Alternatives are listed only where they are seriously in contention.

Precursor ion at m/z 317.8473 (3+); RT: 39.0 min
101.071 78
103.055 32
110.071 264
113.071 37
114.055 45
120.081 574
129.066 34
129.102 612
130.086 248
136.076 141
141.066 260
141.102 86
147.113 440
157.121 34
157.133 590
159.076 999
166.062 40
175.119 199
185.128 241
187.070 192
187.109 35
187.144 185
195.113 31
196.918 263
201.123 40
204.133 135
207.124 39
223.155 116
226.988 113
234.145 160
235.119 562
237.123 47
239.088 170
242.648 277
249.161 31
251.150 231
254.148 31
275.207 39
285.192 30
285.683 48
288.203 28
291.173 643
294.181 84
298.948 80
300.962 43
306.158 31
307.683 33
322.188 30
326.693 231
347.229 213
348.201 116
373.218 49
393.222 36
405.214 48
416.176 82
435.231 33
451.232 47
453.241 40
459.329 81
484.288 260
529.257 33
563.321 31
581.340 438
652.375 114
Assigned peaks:
y1 +K: 147.113
y2 +S: 234.145
y3 +I: 347.229
y4 +H: 484.288
y4^2: 242.648
y5 +P: 581.340
y5^2: 291.173
y6 +A: 652.375
y6^2: 326.693
b2 +DA: 187.070
y1-H2O: 129.102
y1-NH3: 130.086
a2: 159.076
internal-AL-CO: 157.133
internal-AL: 185.128
internal-IS: 201.123
internal-PH-CO: 207.124
internal-HI-CO: 223.155
internal-PH: 235.119
internal-HI: 251.150
internal-APH: 306.158
internal-PHI: 348.201
immonium H: 110.071
Candidate: DALAPHISK
Confidence in the match: confident, 99%
Modifications: none | Chemical formula: C42H70N12O13 | Theoretical neutral mass: 950.5185 Da | Mass error: +1.6 ppm | Explained intensity: 67% | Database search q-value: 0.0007 | Observed mass: 950.520 Da | Termini: one end was not made by the enzyme

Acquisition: Digestion was done with trypsin. Precursors were fragmented using HCD; instrument: Q Exactive HF.